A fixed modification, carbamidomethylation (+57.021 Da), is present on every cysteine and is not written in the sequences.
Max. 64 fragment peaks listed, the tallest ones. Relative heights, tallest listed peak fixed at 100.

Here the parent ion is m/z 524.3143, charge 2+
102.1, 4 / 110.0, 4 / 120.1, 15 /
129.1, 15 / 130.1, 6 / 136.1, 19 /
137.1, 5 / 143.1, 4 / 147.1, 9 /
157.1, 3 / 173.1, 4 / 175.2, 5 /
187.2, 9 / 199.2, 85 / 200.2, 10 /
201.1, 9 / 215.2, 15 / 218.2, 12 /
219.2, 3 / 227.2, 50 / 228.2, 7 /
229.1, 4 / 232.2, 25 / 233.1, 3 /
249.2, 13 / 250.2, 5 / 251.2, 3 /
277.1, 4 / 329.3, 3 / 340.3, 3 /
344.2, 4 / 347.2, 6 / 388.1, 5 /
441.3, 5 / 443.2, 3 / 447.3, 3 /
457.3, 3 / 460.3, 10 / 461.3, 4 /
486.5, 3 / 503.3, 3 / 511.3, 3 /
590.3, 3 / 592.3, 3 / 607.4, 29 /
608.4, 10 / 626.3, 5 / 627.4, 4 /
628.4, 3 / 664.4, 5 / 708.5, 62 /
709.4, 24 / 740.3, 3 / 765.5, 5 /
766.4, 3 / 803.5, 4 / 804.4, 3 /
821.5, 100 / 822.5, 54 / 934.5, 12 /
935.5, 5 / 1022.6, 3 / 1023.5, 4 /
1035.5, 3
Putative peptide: IIITFLDGR (firm, 99%)
PTMs: none | Molecular formula: C49H82N12O13 | Monoisotopic mass: 1046.6124 Da | Bonds covered: 8 of 8 | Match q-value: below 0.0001 | From protein: 2-alkenal reductase (Nmar_0594, A9A361) | Position in protein: 112-120 | Species: Nitrosopumilus maritimus | Neutral mass: 1046.614 Da | Order taken from the database: none
Assigned peaks: {"y7": 821.5, "a2": 199.2, "y6": 708.5, "y7 iso1": 822.5, "b2": 227.2, "y5": 607.4, "y2": 232.2, "y6 iso1": 709.4, "immonium F": 120.1, "y2-NH3": 215.2, "y8": 934.5, "y5 iso1": 608.4, "y4": 460.3, "y3": 347.2, "y8 iso1": 935.5, "b4": 441.3, "y1": 175.2, "y4 iso1": 461.3, "y7-H2O": 803.5, "y1-H2O": 157.1, "y4-NH3": 443.2, "b3": 340.3, "y5-NH3": 590.3}

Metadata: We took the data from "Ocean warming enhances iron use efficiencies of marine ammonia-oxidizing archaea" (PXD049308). The sample material stems from Nitrosopumilus maritimus SCM1. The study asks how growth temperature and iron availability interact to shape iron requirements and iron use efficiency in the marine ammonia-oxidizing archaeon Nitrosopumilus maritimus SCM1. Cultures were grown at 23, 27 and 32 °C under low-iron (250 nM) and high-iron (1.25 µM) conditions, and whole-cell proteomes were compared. Experimental condition: strain: SCM1; material: whole cells; medium: trace metal clean medium with 1 mM ammonia. Digest: trypsin. The mass spectrometer was Orbitrap Fusion. The fragment scans are low resolution (about ±0.5 m/z).